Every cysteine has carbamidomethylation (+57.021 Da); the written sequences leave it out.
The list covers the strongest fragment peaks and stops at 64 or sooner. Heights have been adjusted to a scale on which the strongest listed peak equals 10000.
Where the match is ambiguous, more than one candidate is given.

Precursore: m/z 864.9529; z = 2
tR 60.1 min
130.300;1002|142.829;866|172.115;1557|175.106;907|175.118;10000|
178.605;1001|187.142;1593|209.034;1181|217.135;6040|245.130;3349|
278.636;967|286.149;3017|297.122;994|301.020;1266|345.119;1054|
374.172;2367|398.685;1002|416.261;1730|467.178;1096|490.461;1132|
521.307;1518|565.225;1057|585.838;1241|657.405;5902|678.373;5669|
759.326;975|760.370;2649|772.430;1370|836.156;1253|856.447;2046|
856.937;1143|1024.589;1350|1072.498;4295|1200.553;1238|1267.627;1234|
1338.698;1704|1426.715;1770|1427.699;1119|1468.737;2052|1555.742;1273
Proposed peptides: {"MLEANELRDQLIQR": 0.99}
Modifications: none
Chemical formula: C72H125N23O24S
Theoretical neutral mass: 1727.8989 Da
Share of listed intensity explained: 66%
Cleavages seen: 10 of 13
Source protein: Regulator of SigK (NITMOv2_2458, A0A0K2GD38)
Taxon: Nitrospira moscoviensis
Precursor neutral mass: 1727.891 Da
Stretches of unproven order: M1-L2, A4-N5, L7-R8
Peaks accounted for: y1 at 175.118 | y3 at 416.261 | y5 at 657.405 | y6 at 772.430 | y8²⁺ at 521.307 | y9²⁺ at 585.838 | y11²⁺ at 678.373 | b2 at 245.130 | b3 at 374.172 | b9 at 1072.498 | b10 at 1200.553 | b12 at 1426.715 | y2-NH3 at 286.149 | y8-NH3 at 1024.589 | y11-NH3 at 1338.698 | a2 at 217.135 | precursor-NH3²⁺ at 856.447

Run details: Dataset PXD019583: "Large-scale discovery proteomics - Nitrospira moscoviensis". The analysed material came from Nitrospira moscoviensis. Recorded for this sample: run type: fraction series; strain: M-1; genome: NZ_CP011801.1; material: cells; medium: NOB mineral salts medium with nitrite; setting: membrane bioreactor, steady state; extract: soluble protein fraction, high pH reversed-phase fractionated; fraction: high pH fraction 5. Proteins were subjected to digestion with trypsin. Recorded on Q Exactive.